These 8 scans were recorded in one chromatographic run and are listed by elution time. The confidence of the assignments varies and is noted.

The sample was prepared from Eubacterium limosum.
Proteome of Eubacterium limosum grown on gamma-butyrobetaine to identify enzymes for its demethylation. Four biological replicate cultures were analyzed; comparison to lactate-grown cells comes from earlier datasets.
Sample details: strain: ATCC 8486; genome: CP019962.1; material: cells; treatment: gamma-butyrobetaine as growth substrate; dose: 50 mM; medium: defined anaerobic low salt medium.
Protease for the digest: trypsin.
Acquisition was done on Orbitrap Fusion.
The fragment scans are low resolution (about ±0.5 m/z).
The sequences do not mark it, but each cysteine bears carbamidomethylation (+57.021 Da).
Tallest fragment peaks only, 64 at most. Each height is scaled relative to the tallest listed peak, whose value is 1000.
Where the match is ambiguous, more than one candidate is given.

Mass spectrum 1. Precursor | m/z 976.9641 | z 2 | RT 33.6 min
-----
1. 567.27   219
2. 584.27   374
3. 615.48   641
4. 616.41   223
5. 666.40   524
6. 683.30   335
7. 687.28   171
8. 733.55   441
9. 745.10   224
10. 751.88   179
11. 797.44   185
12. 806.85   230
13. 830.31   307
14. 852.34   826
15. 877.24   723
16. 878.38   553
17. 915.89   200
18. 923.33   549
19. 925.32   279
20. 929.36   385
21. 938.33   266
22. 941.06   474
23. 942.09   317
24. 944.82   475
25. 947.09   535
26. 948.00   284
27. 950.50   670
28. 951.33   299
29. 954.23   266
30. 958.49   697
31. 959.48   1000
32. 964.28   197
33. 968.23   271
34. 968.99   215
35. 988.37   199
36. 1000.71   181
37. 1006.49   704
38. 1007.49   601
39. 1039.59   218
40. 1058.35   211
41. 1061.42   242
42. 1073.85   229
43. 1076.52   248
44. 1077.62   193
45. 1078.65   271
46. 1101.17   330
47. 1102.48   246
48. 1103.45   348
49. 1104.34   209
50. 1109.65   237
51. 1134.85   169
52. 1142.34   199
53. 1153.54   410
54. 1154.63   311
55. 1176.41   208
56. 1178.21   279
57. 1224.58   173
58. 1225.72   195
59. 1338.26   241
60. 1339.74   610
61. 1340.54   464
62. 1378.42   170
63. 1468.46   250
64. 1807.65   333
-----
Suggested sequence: EIELEDAFEN(+0.98)M(+15.99)GAQLVK
Match confidence: likely
Could also be: EIELEDAFENM(+15.99)GAQ(+0.98)LVK, long shot
Localization is not certain.
Neutral mass: 1951.914 Da
Peak annotations, assuming the first:
| m/z | ion |
|---|---|
| 877.24 | y(8) |
| 1006.49 | y(9) |
| 615.48 | y(6) |
| 1339.74 | y(12) |
| 1153.54 | y(10) |
| 929.36 | b(8)-H2O |
| 1154.63 | y(10) 13C |
| 968.23 | prec-H2O^2 |
| 1468.46 | y(13) |
| 1076.52 | b(9) |
| 616.41 | y(6) 13C |
| 1058.35 | b(9)-H2O |
| 1077.62 | b(9) 13C |
| 1224.58 | y(11) |
| 1378.42 | b(12)-NH3 |

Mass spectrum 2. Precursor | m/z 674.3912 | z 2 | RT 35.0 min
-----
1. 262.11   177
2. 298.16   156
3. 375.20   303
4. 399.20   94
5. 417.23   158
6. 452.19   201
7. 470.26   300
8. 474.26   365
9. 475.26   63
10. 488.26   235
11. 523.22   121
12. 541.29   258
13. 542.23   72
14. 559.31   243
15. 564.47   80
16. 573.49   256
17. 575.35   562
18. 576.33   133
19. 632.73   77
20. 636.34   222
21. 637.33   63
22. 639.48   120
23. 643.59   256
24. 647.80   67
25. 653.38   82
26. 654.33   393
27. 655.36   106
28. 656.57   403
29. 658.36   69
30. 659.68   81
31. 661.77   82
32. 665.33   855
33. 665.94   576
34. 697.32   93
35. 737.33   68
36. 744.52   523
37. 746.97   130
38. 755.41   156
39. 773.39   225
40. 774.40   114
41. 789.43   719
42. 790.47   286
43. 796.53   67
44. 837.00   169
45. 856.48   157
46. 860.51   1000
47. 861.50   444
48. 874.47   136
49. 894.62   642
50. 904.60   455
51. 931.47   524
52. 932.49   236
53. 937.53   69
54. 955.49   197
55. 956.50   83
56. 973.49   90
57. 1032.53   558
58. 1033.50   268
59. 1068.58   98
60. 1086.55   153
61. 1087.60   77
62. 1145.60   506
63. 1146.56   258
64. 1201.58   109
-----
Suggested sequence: TTLTAAITTVLN(+0.98)K
Match confidence: near certain
Theoretical neutral mass: 1346.7657 Da
Precursor error: +1.6 ppm
Explained intensity: 71%
Bond coverage: 10 of 12
Neutral mass: 1346.768 Da
Peak annotations:
| m/z | ion |
|---|---|
| 860.51 | y(8) |
| 665.33 | prec-H2O^2 |
| 789.43 | y(7) |
| 575.35 | y(5) |
| 1032.53 | y(10) |
| 931.47 | y(9) |
| 1145.60 | y(11) |
| 861.50 | y(8) 13C |
| 654.33 | b(7)-H2O |
| 474.26 | y(4) |
| 375.20 | y(3) |
| 470.26 | b(5)-H2O |
| 790.47 | y(7) 13C |
| 1033.50 | y(10) 13C |
| 1146.56 | y(11) 13C |
| 541.29 | b(6)-H2O |
| 573.49 | y(11)^2 |
| 559.31 | b(6) |
| 932.49 | y(9) 13C |
| 488.26 | b(5) |
| 773.39 | b(8) |
| 955.49 | b(10)-H2O |
| 262.11 | y(2) |
| 417.23 | b(4) |
| 856.48 | b(9)-H2O |
| 298.16 | b(3)-H2O |
| 755.41 | b(8)-H2O |
| 1086.55 | b(11) |
| 874.47 | b(9) |
| 576.33 | y(5) 13C |
| 774.40 | b(8) 13C |
| 1201.58 | b(12) |
| 655.36 | b(7)-H2O 13C |
| 1068.58 | b(11)-H2O |
| 399.20 | b(4)-H2O |
| 973.49 | b(10) |
| 956.50 | b(10)-H2O 13C |
| 564.47 | y(11)-H2O^2 |
| 1087.60 | b(11) 13C |
| 542.23 | b(6)-H2O 13C |
| 658.36 | y(6)-H2O |
| 475.26 | y(4) 13C |

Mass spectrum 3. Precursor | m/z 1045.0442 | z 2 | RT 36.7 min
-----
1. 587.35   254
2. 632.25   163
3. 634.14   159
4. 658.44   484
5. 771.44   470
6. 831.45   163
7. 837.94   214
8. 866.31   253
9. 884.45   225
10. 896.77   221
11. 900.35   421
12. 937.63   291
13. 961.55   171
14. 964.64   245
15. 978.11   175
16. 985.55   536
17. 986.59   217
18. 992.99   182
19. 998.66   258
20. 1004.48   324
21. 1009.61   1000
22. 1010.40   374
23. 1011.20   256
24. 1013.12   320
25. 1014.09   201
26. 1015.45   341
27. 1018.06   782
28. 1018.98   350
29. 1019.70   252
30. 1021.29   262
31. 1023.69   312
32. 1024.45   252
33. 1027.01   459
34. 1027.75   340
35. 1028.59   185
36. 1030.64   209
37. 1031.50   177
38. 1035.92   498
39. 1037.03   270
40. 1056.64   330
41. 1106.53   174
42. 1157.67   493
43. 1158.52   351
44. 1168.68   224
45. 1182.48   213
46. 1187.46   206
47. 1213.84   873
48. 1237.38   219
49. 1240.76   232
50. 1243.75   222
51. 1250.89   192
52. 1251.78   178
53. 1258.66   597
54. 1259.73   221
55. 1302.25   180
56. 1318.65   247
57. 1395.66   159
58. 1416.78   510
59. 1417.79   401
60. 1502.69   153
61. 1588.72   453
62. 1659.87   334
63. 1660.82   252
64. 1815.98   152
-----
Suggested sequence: TNDVAGDGTTTATLLAQ(+0.98)AIVR
Match confidence: very likely
Theoretical neutral mass: 2088.0699 Da
Precursor error: +1.9 ppm
Explained intensity: 42%
Bond coverage: 13 of 20
Neutral mass: 2088.074 Da
Peak annotations:
| m/z | ion |
|---|---|
| 1258.66 | y(12) |
| 985.55 | y(9) |
| 1416.78 | y(14) |
| 1035.92 | prec-H2O^2 |
| 1157.67 | y(11) |
| 658.44 | y(6) |
| 771.44 | y(7) |
| 1588.72 | y(16) |
| 1417.79 | y(14) 13C |
| 1158.52 | y(11) 13C |
| 1015.45 | b(11)-H2O |
| 1659.87 | y(17) |
| 1056.64 | y(10) |
| 937.63 | y(19)^2 |
| 587.35 | y(5) |
| 1660.82 | y(17) 13C |
| 1318.65 | b(14) |
| 1240.76 | y(12)-H2O |
| 884.45 | y(8) |
| 1259.73 | y(12) 13C |
| 986.59 | y(9) 13C |
| 1187.46 | b(13)-H2O |
| 831.45 | b(9) |
| 1502.69 | b(16) |
| 1815.98 | b(19) |

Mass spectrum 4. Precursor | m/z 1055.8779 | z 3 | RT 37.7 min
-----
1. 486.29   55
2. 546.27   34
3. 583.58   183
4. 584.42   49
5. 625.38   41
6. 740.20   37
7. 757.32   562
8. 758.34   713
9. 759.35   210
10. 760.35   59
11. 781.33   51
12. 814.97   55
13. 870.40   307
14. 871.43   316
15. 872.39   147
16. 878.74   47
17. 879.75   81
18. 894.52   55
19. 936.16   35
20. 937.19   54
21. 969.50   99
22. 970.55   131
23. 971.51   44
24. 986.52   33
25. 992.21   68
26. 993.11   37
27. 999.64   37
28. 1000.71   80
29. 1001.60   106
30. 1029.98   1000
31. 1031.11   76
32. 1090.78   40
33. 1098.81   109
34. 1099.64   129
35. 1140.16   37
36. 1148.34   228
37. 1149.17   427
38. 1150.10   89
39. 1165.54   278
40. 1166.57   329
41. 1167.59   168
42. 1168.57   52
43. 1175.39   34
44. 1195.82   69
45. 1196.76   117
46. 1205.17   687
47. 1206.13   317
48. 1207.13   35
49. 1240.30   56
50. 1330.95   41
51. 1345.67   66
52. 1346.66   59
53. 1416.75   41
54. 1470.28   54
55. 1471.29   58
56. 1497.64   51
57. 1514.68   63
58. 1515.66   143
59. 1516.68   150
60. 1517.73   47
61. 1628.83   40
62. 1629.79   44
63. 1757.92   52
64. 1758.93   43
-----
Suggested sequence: IIGIDLGTTN(+0.98)SCVAVLEGGEPVVIPNAEGNR
Match confidence: likely
Neutral mass: 3164.612 Da
Peak annotations:
| m/z | ion |
|---|---|
| 758.34 | b(15)^2 |
| 1205.17 | b(24)^2 |
| 757.32 | y(7) |
| 870.40 | y(8) |
| 1165.54 | y(11) |
| 1148.34 | b(23)^2 |
| 583.58 | y(11)^2 |
| 1516.68 | b(15) 13C |
| 1515.66 | b(15) |
| 1098.81 | b(22)^2 |
| 969.50 | y(9) |
| 879.75 | b(17)^2 |
| 1345.67 | b(13) |
| 1346.66 | b(13) 13C |
| 814.97 | b(16)^2 |
| 1470.28 | y(29)^2 |
| 1757.92 | b(17) |
| 1629.79 | b(16) 13C |
| 1758.93 | b(17) 13C |
| 625.38 | b(6) |
| 1416.75 | b(14) |
| 1628.83 | b(16) |
| 740.20 | y(7)-NH3 |
| 999.64 | b(10) |
| 546.27 | y(5) |

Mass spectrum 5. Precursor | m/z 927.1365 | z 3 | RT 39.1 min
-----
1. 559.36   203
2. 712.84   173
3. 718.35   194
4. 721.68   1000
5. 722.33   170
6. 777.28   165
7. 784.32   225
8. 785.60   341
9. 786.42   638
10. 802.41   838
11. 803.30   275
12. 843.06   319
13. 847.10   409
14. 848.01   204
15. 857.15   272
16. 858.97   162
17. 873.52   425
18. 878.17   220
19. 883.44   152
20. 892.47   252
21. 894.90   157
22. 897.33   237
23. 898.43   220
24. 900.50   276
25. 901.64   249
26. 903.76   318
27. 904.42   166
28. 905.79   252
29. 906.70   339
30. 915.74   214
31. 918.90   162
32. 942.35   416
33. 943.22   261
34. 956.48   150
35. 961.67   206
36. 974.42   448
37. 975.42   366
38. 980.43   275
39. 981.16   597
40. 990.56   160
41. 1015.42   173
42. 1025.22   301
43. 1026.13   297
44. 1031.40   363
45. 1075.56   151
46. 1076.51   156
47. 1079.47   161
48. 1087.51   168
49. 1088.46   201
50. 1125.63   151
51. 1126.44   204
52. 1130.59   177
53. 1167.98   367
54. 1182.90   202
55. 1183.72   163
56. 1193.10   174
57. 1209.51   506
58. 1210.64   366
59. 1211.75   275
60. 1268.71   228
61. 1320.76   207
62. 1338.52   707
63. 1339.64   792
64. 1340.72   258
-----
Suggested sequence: ITYGDYAIQALEPAWITAN(+0.98)QIEAAR
Match confidence: likely
Could also be: ITYGDYAIQALEPAWITANQ(+0.98)IEAAR, long shot
Localization is not certain.
From protein: Large ribosomal subunit protein uL16 (rplP, A0A0U3E602)
Neutral mass: 2778.388 Da
Peak annotations, assuming the first:
| m/z | ion |
|---|---|
| 721.68 | y(13)^2 |
| 802.41 | y(7) |
| 1338.52 | b(12) |
| 1209.51 | b(11) |
| 974.42 | y(9) |
| 873.52 | y(8) |
| 942.35 | y(17)^2 |
| 847.10 | b(15)^2 |
| 1167.98 | b(21)^2 |
| 1210.64 | b(11) 13C |
| 785.60 | y(14)^2 |
| 903.76 | b(16)^2 |
| 803.30 | y(7) 13C |
| 897.33 | b(8) |
| 784.32 | b(7) |
| 878.17 | y(16)^2 |
| 559.36 | y(5) |
| 718.35 | b(13)^2 |
| 1087.51 | y(10) |
| 1079.47 | b(10)-NH3 |
| 956.48 | y(9)-H2O |

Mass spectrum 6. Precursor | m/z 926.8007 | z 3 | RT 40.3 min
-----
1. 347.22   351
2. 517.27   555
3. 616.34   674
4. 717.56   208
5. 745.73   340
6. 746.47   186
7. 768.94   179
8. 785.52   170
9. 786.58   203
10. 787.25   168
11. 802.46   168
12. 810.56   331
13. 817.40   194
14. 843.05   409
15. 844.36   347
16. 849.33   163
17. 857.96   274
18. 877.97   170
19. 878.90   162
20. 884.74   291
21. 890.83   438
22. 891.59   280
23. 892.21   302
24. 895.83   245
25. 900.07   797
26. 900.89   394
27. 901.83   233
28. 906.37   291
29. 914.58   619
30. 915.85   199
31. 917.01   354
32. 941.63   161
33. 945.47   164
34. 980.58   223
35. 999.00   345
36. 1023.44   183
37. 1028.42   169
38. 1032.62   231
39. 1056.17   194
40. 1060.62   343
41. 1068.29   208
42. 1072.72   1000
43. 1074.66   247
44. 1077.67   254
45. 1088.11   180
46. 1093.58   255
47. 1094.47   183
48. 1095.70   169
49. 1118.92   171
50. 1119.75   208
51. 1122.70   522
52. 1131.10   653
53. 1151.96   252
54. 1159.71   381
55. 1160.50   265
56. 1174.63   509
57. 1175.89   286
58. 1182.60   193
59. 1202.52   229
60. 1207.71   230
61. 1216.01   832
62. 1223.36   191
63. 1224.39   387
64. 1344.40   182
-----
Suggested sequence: ISMPGM(+15.99)MDTILNLGLNDETVVGLAEK picked at isotope +1
Match confidence: toss-up
Could also be: ISMPGMM(+15.99)DTILNLGLNDETVVGLAEK picked at isotope +1, long shot; ISM(+15.99)PGMMDTILNLGLNDETVVGLAEK picked at isotope +1, long shot
Localization is not certain.
Neutral mass: 2777.380 Da (M+1 peak)
Peak annotations, assuming the first:
| m/z | ion |
|---|---|
| 1072.72 | b(20)-H2O^2 |
| 1216.01 | b(23)^2 |
| 616.34 | y(6) |
| 1131.10 | b(21)^2 |
| 517.27 | y(5) |
| 1174.63 | y(11) |
| 843.05 | y(16)^2 |
| 1159.71 | b(22)^2 |
| 917.01 | b(17)^2 |
| 347.22 | y(3) |
| 1060.62 | y(10) |
| 745.73 | b(14)^2 |
| 1093.58 | b(10) |
| 717.56 | b(13)^2 |
| 786.58 | y(15)^2 |
| 1094.47 | b(10) 13C |
| 802.46 | b(15)^2 |
| 945.47 | y(9) |

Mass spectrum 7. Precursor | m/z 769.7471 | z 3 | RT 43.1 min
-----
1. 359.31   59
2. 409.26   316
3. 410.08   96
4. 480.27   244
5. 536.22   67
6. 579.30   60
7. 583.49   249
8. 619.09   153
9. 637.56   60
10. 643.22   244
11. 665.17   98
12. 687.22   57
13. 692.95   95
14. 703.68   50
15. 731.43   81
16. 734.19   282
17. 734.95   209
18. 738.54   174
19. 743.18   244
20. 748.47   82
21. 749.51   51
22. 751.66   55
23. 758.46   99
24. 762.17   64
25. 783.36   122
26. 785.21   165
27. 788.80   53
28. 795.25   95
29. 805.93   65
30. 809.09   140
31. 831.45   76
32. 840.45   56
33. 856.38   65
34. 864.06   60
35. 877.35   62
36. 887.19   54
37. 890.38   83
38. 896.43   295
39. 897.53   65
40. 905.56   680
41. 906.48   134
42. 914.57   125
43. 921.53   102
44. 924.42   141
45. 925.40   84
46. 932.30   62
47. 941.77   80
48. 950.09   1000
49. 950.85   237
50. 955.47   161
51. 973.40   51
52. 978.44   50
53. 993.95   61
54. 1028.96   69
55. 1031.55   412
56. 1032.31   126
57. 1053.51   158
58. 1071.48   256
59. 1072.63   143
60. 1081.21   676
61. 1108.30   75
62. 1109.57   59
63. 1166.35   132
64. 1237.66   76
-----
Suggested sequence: IGIAAQALGLAQ(+0.98)GAFDETVAYVK
Match confidence: very likely
Theoretical neutral mass: 2306.2158 Da
Precursor error: +1.6 ppm
Explained intensity: 53%
Bond coverage: 12 of 22
From protein: Acyl-CoA dehydrogenase (B2M23_01180, A0AAC9W1U1)
Neutral mass: 2306.219 Da
Peak annotations:
| m/z | ion |
|---|---|
| 950.09 | b(20)^2 |
| 905.56 | b(19)-H2O^2 |
| 1081.21 | b(22)^2 |
| 1031.55 | b(21)^2 |
| 409.26 | y(3) |
| 1071.48 | y(9) |
| 583.49 | b(13)^2 |
| 480.27 | y(4) |
| 738.54 | b(8) |
| 1053.51 | y(9)-H2O |
| 619.09 | b(14)^2 |
| 1072.63 | y(9) 13C |
| 924.42 | y(8) |
| 914.57 | b(19)^2 |
| 665.17 | y(12)^2 |
| 410.08 | y(3) 13C |
| 925.40 | y(8) 13C |
| 941.77 | y(18)^2 |
| 877.35 | y(17)^2 |
| 579.30 | y(5) |

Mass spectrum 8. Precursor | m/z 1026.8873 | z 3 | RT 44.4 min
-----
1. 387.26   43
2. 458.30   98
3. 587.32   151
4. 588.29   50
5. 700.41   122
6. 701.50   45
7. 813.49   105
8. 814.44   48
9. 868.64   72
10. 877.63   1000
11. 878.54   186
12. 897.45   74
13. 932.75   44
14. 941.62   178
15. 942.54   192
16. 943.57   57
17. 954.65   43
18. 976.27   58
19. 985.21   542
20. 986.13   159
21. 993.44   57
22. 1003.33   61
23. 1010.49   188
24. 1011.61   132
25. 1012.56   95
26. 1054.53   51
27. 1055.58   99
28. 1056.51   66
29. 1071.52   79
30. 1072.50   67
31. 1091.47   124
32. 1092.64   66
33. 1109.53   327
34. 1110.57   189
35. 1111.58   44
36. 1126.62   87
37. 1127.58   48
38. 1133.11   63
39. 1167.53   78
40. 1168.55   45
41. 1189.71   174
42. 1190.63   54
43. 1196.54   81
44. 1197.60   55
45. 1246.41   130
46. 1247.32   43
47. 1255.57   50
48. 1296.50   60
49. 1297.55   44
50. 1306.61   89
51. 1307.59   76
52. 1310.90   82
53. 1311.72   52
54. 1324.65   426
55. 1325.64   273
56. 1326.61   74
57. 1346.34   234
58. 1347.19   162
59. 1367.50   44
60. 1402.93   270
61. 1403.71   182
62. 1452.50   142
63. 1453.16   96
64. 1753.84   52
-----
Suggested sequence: ALGVDVDNLIVSQPDTGEQALEILEALVR picked at isotope +1
Match confidence: near certain
Theoretical neutral mass: 3076.6292 Da
Explained intensity: 74%
Bond coverage: 15 of 28
From protein: Protein RecA (recA, A0ABT5UK38)
Neutral mass: 3077.640 Da (M+1 peak)
Peak annotations:
| m/z | ion |
|---|---|
| 877.63 | y(16)^2 |
| 985.21 | y(18)^2 |
| 1324.65 | b(13) |
| 1109.53 | b(11) |
| 1325.64 | b(13) 13C |
| 1402.93 | b(27)^2 |
| 1346.34 | b(26)^2 |
| 942.54 | y(8) |
| 1110.57 | b(11) 13C |
| 1010.49 | b(10) |
| 941.62 | y(17)^2 |
| 1189.71 | b(23)^2 |
| 587.32 | y(5) |
| 1452.50 | b(28)^2 |
| 1011.61 | b(10) 13C |
| 1246.41 | b(24)^2 |
| 1091.47 | y(20)^2 or b(11)-H2O |
| 700.41 | y(6) |
| 813.49 | y(7) |
| 1055.58 | y(9) |
| 458.30 | y(4) |
| 1306.61 | b(13)-H2O |
| 1126.62 | y(10) |
| 1310.90 | b(25)^2 |
| 1196.54 | b(12) |
| 897.45 | b(9) |
| 1056.51 | y(9) 13C |
| 1133.11 | b(22)^2 |
| 943.57 | y(8) 13C |
| 993.44 | b(10)-NH3 |
| 1197.60 | b(12) 13C |
| 1753.84 | y(16) |
| 588.29 | y(5) 13C |
| 1127.58 | y(10) 13C |
| 814.44 | y(7) 13C |
| 701.50 | y(6) 13C |
| 387.26 | y(3) |